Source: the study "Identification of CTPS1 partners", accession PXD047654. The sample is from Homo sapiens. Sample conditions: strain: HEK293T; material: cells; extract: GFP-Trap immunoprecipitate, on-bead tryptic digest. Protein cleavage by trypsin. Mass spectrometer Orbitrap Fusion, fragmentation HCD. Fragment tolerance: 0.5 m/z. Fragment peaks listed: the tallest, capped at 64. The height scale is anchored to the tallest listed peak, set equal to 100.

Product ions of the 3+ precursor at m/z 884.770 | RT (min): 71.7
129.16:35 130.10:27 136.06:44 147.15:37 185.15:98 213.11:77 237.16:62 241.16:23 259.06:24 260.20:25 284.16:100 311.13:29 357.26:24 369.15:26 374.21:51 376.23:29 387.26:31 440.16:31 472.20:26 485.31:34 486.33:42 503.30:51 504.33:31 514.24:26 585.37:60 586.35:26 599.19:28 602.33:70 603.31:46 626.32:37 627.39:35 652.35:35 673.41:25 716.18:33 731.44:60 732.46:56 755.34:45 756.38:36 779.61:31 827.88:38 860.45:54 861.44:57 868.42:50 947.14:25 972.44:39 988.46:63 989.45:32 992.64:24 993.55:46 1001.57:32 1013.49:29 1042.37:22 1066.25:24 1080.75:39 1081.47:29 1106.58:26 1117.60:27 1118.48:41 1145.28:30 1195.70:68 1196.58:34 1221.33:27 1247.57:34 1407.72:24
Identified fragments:
- a2, 185.15
- b2, 213.11
- y5, 602.33
- y8, 988.46
- y6, 731.44
- y7, 860.45
- y4, 503.30
- y3, 374.21
- imm. Y, 136.06
- y1, 147.15
- b5, 652.35
- y1-18, 129.16
- y8 M+1, 989.45
- b3, 376.23
- y9, 1117.60
- y2, 260.20
- y3-17, 357.26
- b8 or y17-17^2, 992.64
Best match: LVYFEPKDITAEEEQEEVENLK, 99%
PTMs: none
Molecular formula: C118H182N26O43
Share of listed intensity explained: 33%
Bond coverage: 12 of 21
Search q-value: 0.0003
Residues whose order the peaks leave open: L1-V2, F4-E5, P6-E13